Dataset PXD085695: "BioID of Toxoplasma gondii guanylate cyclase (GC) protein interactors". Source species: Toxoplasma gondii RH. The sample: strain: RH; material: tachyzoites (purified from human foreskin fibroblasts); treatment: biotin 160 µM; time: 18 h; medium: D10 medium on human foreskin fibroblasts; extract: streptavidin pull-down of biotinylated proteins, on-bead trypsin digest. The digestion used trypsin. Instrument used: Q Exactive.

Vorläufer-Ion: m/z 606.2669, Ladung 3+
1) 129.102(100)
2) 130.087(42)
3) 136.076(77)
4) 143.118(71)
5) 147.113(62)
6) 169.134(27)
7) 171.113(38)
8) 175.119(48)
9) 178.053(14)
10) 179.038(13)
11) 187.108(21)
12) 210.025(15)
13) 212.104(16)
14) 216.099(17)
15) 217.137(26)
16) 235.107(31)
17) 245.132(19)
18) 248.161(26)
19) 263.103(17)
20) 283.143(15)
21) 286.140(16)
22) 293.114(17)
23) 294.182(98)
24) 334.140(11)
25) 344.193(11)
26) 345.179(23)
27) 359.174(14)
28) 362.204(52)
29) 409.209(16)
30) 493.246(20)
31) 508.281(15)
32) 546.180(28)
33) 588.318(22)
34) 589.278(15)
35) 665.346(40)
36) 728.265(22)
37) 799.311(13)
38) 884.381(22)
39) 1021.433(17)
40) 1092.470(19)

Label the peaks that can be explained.
129.102 is y1-H2O, 130.087 is y1-NH3, 136.076 is imm Y, 143.118 is a2, 147.113 is y1, 171.113 is b2, 235.107 is internal-DF-CO, 263.103 is internal-DF, 286.140 is b3, 293.114 is internal-YE, 294.182 is y2, 334.140 is internal-ADF, 409.209 is y3, 508.281 is y4, 884.381 is y7, 1021.433 is y8, 1092.470 is y9

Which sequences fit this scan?
VADFYEAHC[Carbamidomethyl]TDVDFK
Match probability: 99%
Could also be: none

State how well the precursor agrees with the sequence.
The calculated m/z equals 606.2664; accordingly, the error equals +0.8 ppm.